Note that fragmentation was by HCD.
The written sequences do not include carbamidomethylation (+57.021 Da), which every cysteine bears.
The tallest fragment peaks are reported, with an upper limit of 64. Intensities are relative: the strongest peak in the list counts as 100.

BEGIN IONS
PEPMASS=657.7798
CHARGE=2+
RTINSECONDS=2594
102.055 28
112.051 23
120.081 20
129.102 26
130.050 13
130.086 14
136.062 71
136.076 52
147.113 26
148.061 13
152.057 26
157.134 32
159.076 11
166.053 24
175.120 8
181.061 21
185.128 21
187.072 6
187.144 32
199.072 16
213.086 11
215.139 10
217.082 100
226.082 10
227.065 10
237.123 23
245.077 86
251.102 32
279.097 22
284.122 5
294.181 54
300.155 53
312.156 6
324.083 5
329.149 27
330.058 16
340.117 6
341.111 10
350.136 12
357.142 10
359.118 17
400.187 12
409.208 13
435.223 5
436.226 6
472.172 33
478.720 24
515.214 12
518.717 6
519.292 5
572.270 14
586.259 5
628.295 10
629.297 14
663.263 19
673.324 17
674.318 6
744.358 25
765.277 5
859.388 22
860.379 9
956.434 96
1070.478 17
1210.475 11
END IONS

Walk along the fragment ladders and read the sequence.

With m/z 657.7798 and charge 2+, the precursor has a neutral mass of 1313.545 Da.

The y ions, taken from the C-terminus, build up from water plus a proton (19.018):
y1 147.113: +128.095 = K
y2 294.181: +147.068 = F
y3 409.208: +115.027 = D
y4 572.270: +163.062 = Y
y5 673.324: +101.054 = T
y6 744.358: +71.034 = A
y7 859.388: +115.030 = D
y8 956.434: +97.046 = P
y9 1070.478: +114.044 = N
Spacing between the final y ion and MH+: 244.07 = possibly D + E, or M(+15.99) + P (order not shown)

Stepping through the b ions from the N-terminus, beginning from a proton (1.007):
b2 245.077: +244.070 = possibly D + E, or M(+15.99) + P (order not shown)
b3 359.118: +114.041 = N

What the steps support is <244.070>NPDATYDFK; they leave the rest open.

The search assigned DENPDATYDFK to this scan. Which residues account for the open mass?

- DE: calculated 244.070, observed 244.070
Its calculated mass is 1313.541 Da, and the precursor gives 1313.545.

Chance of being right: 0.99
Fragment ions:
mz,ion
102.06,E immonium
120.08,F immonium
129.10,y1-H2O
130.09,y1-NH3
136.08,Y immonium
147.11,y1
159.08,int DA-CO
187.07,int DA
213.09,int PD
217.08,a2
227.07,b2-H2O
245.08,b2
251.10,int YD-CO
279.10,int YD
284.12,int PDA
294.18,y2
341.11,b3-H2O
359.12,b3
409.21,y3
478.72,y8^2
572.27,y4
663.26,int PDATYD
673.32,y5
744.36,y6
859.39,y7
956.43,y8
1070.48,y9